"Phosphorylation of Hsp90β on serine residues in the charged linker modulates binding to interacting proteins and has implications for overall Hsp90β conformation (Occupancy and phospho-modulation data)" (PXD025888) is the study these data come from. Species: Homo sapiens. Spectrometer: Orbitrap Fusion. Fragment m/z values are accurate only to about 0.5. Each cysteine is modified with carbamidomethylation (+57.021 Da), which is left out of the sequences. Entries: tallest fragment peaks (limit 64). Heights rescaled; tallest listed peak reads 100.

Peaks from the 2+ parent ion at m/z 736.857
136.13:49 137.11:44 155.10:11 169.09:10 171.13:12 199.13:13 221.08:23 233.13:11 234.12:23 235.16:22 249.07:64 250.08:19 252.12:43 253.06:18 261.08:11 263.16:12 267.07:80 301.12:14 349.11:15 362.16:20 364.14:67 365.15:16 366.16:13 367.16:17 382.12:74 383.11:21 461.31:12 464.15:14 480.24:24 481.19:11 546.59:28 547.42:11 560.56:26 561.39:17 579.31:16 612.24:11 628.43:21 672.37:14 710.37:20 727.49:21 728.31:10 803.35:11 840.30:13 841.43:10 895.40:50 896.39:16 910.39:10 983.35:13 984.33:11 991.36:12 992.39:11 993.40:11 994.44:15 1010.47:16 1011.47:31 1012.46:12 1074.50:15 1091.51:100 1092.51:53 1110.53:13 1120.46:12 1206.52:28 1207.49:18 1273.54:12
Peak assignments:
ion	m/z
y1	155.10
y2-18	234.12
b2-18	249.07
y2	252.12
b2	267.07
y3-17	349.11
b3-18	364.14
b3-18+i	365.15
y3	366.16
b3	382.12
b3+i	383.11
y4	480.24
y4+i	481.19
y5	579.31
y12^2	672.37
y6	710.37
y8	895.40
y8+i	896.39
y9	994.44
y10-17	1074.50
y10	1091.51
y10+i	1092.51
y11	1206.52
y11+i	1207.49
Shortlist:
  EHDPVGQMVNNPK(+8.01) | very strong, 99%
Mods: a heavy SILAC label on K13 | Theoretical neutral mass: 1471.6969 Da | Bonds covered: 11 of 12 | From protein: Exportin-2 (CSE1L, P55060) | Residues: 913-925 | Organism: Homo sapiens